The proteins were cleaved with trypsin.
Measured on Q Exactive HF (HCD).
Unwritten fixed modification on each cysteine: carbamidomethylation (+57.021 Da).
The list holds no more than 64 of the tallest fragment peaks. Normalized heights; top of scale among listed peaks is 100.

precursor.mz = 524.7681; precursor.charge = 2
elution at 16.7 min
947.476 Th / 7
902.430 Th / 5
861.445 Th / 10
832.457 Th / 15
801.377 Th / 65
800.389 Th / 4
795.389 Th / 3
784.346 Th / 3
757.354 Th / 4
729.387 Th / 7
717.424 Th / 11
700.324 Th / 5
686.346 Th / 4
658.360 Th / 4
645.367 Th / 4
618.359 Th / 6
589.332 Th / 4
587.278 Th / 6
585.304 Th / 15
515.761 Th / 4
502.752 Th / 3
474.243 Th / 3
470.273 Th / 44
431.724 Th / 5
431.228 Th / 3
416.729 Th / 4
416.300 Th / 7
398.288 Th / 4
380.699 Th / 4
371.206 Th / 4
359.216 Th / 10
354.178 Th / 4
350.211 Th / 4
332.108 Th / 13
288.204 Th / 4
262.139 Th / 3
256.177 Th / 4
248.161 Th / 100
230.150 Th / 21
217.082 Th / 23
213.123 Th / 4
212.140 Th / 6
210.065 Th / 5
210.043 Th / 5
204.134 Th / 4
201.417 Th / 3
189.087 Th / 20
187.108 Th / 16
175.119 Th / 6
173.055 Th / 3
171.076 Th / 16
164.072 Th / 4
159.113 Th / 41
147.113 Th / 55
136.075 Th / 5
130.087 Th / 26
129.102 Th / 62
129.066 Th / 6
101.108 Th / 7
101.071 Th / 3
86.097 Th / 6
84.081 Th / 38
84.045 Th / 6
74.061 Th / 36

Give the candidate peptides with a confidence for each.
TN(deam)DVRVDTK
Confidence: very strong, 99%

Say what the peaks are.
[(74.061, "a1"), (84.081, "imm. K-NH3"), (101.108, "imm. K"), (129.102, "y1-H2O"), (130.087, "y1-NH3"), (147.113, "y1"), (189.087, "a2"), (217.082, "b2"), (230.150, "y2-H2O"), (248.161, "y2"), (256.177, "int(VR)"), (332.108, "b3"), (350.211, "y6-H2O++"), (359.216, "y6++"), (371.206, "int(DVR)"), (416.729, "y7++"), (470.273, "int(DVRV)"), (474.243, "y8++"), (515.761, "parent-H2O++"), (587.278, "b5"), (618.359, "y5"), (686.346, "b6"), (717.424, "y6"), (784.346, "b7-NH3"), (801.377, "b7"), (832.457, "y7"), (902.430, "b8"), (947.476, "y8")]

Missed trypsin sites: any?
1 (after R5).

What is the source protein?
Large ribosomal subunit protein eL31 (rpl-31, Q9U332, Caenorhabditis elegans), residues 55 to 63.

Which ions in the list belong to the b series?
b2, b3, b5, b6, b7 and b8.

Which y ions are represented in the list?
y1, y2, y5, y6, y7 and y8.